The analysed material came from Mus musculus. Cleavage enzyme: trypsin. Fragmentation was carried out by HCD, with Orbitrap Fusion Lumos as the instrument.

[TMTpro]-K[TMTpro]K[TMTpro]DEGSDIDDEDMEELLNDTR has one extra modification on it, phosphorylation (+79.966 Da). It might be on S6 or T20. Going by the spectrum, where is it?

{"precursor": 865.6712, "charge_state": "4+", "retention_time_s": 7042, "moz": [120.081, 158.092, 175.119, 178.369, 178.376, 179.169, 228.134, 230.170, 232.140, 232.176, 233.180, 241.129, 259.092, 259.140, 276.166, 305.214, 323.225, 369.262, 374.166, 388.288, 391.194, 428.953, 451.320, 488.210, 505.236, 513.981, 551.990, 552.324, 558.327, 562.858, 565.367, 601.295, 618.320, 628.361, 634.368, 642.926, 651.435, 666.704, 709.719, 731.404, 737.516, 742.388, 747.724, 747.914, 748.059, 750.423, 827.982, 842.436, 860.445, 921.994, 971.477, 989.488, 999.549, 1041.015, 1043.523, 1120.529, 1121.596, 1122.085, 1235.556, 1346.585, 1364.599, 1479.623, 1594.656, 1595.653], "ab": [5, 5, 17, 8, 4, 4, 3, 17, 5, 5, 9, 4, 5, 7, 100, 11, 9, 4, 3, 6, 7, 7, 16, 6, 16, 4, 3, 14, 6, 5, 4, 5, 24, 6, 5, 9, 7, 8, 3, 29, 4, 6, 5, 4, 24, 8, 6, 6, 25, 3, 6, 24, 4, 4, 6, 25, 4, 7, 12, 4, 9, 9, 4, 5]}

The modification must be on S6, not on T20, to fit y2 at 276.166, y6 at 731.404 and y7 at 860.445. The modification is placed on S6, which gives [TMTpro]-K[TMTpro]K[TMTpro]DEGS[Phospho]DIDDEDMEELLNDTR.

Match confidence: 0.99
Fragment assignments: y1-NH3 = 158.092; y1 = 175.119; internal LN = 228.134; internal EE = 259.092; y2-NH3 = 259.140; y2 = 276.166; intact tag = 305.214; b1++ = 369.262; y3-NH3 = 374.166; y3 = 391.194; b3+++ = 428.953; y4-NH3 = 488.210; y4 = 505.236; y5-NH3 = 601.295; y5 = 618.320; b3++ = 642.926; y6 = 731.404; b1 = 737.516; b7-H3PO4++ = 827.982; y7-H2O = 842.436; y7 = 860.445; y8-H2O = 971.477; y8 = 989.488; b10-H3PO4++ = 999.549; y9 = 1120.529; y10 = 1235.556; y11-H2O = 1346.585; y11 = 1364.599; y12 = 1479.623; y13 = 1594.656; y13 13C = 1595.653